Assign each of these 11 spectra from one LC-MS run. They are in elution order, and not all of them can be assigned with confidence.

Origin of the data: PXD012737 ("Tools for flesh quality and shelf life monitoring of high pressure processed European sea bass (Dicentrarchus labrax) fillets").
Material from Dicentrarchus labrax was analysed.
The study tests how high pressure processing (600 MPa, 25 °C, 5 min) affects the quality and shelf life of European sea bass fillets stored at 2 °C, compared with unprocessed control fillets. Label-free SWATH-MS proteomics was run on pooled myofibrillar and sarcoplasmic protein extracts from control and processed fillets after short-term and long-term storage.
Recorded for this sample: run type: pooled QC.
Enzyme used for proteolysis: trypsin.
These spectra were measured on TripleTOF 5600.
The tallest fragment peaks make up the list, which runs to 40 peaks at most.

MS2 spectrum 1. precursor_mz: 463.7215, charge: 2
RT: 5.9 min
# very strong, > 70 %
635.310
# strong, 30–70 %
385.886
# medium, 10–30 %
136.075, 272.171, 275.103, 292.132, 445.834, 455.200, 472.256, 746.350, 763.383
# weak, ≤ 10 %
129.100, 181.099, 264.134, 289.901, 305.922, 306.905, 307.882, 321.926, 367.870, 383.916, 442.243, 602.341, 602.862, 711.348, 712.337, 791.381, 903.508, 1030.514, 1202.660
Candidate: YQYAEPR
Reliability: strong
Other possibilities: n/a
Modified residues: none
Elemental formula: C42H59N11O13
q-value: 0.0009
Neutral mass: 925.428 Da
Stretches of unproven order: A4-E5, P6-R7
Peak annotations: 635.31 = y5, 292.13 = b2, 746.35 = y6-NH3, 455.20 = b3, 272.17 = y2, 275.10 = b2-NH3, 472.26 = y4, 136.08 = immonium Y, 763.38 = y6, 264.13 = a2

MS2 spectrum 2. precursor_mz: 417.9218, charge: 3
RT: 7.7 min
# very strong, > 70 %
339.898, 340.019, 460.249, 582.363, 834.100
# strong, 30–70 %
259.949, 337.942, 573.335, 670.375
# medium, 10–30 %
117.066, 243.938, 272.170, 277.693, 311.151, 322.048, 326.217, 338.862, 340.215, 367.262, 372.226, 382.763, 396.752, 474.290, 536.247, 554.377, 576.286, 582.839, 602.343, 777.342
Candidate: SKRPIPLSTPR
Reliability: strong
Other possibilities: n/a
Modified residues: none
Elemental formula: C55H98N18O15
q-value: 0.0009
Neutral mass: 1250.744 Da
Stretches of unproven order: S1-R3, P4-I5, S8-T9, P10-R11
Peak annotations: 460.25 = y4, 582.36 = b5, 573.34 = y5, 670.38 = y6, 554.38 = a5, 340.22 = b6(2+), 396.75 = b7(2+), 272.17 = y2, 372.23 = b3

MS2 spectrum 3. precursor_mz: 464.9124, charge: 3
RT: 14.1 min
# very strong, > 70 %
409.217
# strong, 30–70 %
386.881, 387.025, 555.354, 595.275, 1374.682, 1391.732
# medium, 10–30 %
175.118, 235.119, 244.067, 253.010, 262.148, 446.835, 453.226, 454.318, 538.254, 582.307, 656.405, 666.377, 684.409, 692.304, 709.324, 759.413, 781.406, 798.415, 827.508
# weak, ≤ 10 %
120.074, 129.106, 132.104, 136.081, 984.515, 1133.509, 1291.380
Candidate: ARLLTENGEFSR
Reliability: very strong
Other possibilities: n/a
Modified residues: none
Elemental formula: C59H97N19O20
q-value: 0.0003
Neutral mass: 1391.715 Da
Stretches of unproven order: A1-L4
Peak annotations: 409.22 = y3, 595.28 = y5, 555.35 = b5, 454.32 = b4, 709.32 = y6, 262.15 = y2, 684.41 = b6, 538.25 = y4, 175.12 = y1, 656.41 = a6, 692.30 = y6-NH3, 666.38 = b6-H2O, 781.41 = b7-NH3, 984.52 = b9

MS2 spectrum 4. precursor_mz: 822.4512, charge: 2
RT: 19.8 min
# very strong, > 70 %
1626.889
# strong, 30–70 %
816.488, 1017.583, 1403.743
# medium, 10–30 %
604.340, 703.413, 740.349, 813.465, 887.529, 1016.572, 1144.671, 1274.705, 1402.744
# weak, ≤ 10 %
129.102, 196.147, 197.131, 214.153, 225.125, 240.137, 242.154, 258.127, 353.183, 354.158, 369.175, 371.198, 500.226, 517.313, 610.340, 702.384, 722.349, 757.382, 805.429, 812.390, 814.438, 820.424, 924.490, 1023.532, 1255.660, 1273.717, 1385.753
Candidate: QLEEKEALVSQLTR
Reliability: weak
Other possibilities: QIEEKEALVSQLTR [weak]
Leucine and isoleucine cannot be told apart here.
Neutral mass: 1642.888 Da
Peak annotations (first sequence): 816.49 = y7, 1016.57 = y9, 604.34 = y5, 887.53 = y8, 703.41 = y6, 1144.67 = y10, 1402.74 = y12, 740.35 = b6-NH3, 214.15 = a2, 242.15 = b2, 371.20 = b3, 1273.72 = y11, 1255.66 = b11, 353.18 = b3-H2O, 1385.75 = y12-NH3, 225.13 = b2-NH3, 517.31 = y4, 500.23 = b4, 1023.53 = b9-NH3, 757.38 = b6

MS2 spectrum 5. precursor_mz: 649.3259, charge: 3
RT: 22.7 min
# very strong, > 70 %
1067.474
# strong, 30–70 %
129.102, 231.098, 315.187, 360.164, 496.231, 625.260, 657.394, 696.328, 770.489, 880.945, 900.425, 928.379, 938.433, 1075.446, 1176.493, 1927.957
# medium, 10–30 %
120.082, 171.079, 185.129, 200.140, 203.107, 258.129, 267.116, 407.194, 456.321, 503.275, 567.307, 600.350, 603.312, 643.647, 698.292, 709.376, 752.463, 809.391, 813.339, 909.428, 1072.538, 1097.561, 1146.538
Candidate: KGETIKLTFDDQYMEK
Reliability: very strong
Other possibilities: n/a
Modified residues: none
Elemental formula: C86H136N20O29S
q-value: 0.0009
Neutral mass: 1944.956 Da
Stretches of unproven order: G2-K6, D11-Y13, M14-E15
Peak annotations: 928.38 = y7, 1176.49 = y9, 129.10 = y1-H2O, 657.39 = b6, 770.49 = b7, 900.43 = b15(2+), 1075.45 = y8, 407.19 = y3, 752.46 = b7-H2O, 909.43 = y15(2+), 643.65 = parent-NH3(3+), 456.32 = int TIKL, 567.31 = b10(2+), 813.34 = y6, 120.08 = immonium F

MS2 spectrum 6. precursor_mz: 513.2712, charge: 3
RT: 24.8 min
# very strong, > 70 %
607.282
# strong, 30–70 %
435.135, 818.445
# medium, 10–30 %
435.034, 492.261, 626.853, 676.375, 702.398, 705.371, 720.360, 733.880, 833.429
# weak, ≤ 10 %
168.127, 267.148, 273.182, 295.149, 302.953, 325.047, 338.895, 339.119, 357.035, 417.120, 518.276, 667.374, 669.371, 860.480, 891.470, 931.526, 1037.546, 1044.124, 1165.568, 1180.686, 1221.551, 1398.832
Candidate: ADVSKGFLIDGYPR
Reliability: strong
Other possibilities: n/a
Modified residues: none
Elemental formula: C70H108N18O21
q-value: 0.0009
Neutral mass: 1536.792 Da
Stretches of unproven order: V3-K5, G6-L8, G11-R14
Peak annotations: 607.28 = y5, 818.45 = b8, 492.26 = y4, 676.38 = y12(2+), 720.36 = y6, 733.88 = y13(2+), 667.37 = y12-H2O(2+), 931.53 = b9, 1037.55 = y9

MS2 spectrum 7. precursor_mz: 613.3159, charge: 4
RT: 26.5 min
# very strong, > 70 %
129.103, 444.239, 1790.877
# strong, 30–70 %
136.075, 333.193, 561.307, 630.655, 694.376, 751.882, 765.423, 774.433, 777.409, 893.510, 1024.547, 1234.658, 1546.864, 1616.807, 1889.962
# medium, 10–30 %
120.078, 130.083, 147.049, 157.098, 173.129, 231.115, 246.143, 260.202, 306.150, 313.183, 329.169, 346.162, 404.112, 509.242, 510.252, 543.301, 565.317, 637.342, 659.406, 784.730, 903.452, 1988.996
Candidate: VGGFTVVC[+71.0371]NDAEEAKRVESQLK
Reliability: strong
Other possibilities: n/a
Modified residues: propionamide on C8
Elemental formula: C104H172N30O36S
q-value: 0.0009
Neutral mass: 2449.234 Da
Stretches of unproven order: V1-G2, G3-T5, A11-Q20, L21-K22
Peak annotations: 1790.88 = y15, 129.10 = a2, 1889.96 = y16, 561.31 = b6, 694.38 = y12(2+), 1616.81 = y14, 630.66 = y16(3+), 751.88 = y13(2+), 543.30 = b6-H2O, 1989.00 = y17, 260.20 = y2, 120.08 = immonium F, 157.10 = b2

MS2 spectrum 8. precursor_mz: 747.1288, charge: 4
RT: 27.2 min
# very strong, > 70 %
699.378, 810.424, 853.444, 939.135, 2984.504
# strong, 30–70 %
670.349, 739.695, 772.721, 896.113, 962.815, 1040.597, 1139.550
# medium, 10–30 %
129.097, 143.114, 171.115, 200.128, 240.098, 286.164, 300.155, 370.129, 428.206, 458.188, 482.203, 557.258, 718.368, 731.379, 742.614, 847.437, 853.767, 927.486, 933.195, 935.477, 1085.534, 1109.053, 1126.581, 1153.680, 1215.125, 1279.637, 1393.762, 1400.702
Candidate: VAEQELVDASERVGLLHSQNTSLM[+15.9949]NTK
Reliability: strong
Other possibilities: n/a
Modified residues: oxidation on M24
Elemental formula: C124H209N37O46S
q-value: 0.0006
Neutral mass: 2984.486 Da
Stretches of unproven order: D8-H17, S18-K27
Peak annotations: 810.42 = y22(3+), 939.14 = y25(3+), 853.44 = y23(3+), 772.72 = y21(3+), 962.82 = y26(3+), 670.35 = b6, 896.11 = y24(3+), 1139.55 = y10, 739.70 = y20(3+), 742.61 = parent-H2O(4+), 171.12 = b2, 300.16 = b3, 1279.64 = y23(2+), 428.21 = b4, 557.26 = b5, 1109.05 = y20(2+), 1215.13 = y22(2+), 458.19 = int AEQE

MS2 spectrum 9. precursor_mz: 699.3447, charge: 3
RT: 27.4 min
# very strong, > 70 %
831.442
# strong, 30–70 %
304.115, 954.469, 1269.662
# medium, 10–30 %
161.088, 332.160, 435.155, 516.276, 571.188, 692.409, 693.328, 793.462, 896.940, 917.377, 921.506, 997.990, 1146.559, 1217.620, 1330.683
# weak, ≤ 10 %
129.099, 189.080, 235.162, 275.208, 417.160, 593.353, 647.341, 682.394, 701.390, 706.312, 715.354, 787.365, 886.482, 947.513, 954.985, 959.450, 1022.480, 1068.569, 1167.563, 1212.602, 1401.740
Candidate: TSDMPYALAQANAQIMDKK
Reliability: strong
Other possibilities: n/a
Modified residues: none
Elemental formula: C89H146N24O30S2
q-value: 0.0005
Neutral mass: 2095.012 Da
Stretches of unproven order: P5-Y6, A7-L8, A9-A11, N12-D17
Peak annotations: 831.44 = y15(2+), 954.47 = y17(2+), 304.12 = b3, 332.16 = int PYA, 1217.62 = y11, 435.16 = b4, 693.33 = parent-H2O(3+), 997.99 = y18(2+), 701.39 = y13(2+), 275.21 = y2, 947.51 = y8, 1401.74 = y13

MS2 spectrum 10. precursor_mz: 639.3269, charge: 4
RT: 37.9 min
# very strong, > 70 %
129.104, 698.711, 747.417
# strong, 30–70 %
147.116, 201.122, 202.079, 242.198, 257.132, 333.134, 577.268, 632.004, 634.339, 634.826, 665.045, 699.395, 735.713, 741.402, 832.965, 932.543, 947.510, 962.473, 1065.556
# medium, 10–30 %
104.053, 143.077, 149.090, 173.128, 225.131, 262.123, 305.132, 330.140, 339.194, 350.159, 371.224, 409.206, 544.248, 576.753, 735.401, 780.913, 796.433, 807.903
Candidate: GGSMQTVSSQFRENLGKLMTNLR
Reliability: strong
Other possibilities: n/a
Modified residues: none
Elemental formula: C106H180N34O35S2
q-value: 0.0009
Neutral mass: 2553.278 Da
Stretches of unproven order: G1-S3, T6-V7, S8-Q10, F11-L15, G16-K17, M19-R23
Peak annotations: 747.42 = y6, 698.71 = y18(3+), 741.40 = y19(3+), 202.08 = b3, 632.00 = y16(3+), 947.51 = y16(2+), 634.34 = y5, 634.83 = parent-H2O(4+), 932.54 = y8, 796.43 = y13(2+), 104.05 = immonium M

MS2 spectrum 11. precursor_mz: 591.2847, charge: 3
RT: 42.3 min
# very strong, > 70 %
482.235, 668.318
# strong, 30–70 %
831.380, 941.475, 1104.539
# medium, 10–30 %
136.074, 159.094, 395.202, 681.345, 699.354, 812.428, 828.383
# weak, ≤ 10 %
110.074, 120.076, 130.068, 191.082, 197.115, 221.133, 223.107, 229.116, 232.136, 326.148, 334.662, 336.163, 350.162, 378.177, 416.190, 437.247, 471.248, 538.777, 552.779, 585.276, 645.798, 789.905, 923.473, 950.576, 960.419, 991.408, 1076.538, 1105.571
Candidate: IDVHSFLEYWSYGR
Reliability: very strong
Other possibilities: n/a
Modified residues: none
Elemental formula: C84H114N20O23
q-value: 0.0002
Neutral mass: 1770.832 Da
Stretches of unproven order: I1-D2, V3-F6, G13-R14
Peak annotations: 482.24 = y4, 668.32 = y5, 1104.54 = b9, 941.48 = b8, 831.38 = y6, 812.43 = b7, 159.09 = immonium W, 395.20 = y3, 136.07 = immonium Y, 699.35 = b6, 681.35 = b6-H2O, 232.14 = y2, 645.80 = y10-NH3(2+), 334.66 = y5(2+), 378.18 = y3-NH3, 471.25 = b8(2+), 552.78 = b9(2+), 416.19 = y6(2+), 229.12 = b2, 326.15 = y5-NH3(2+), 585.28 = parent-H2O(3+), 923.47 = b8-H2O, 960.42 = y7, 1076.54 = a9, 110.07 = immonium H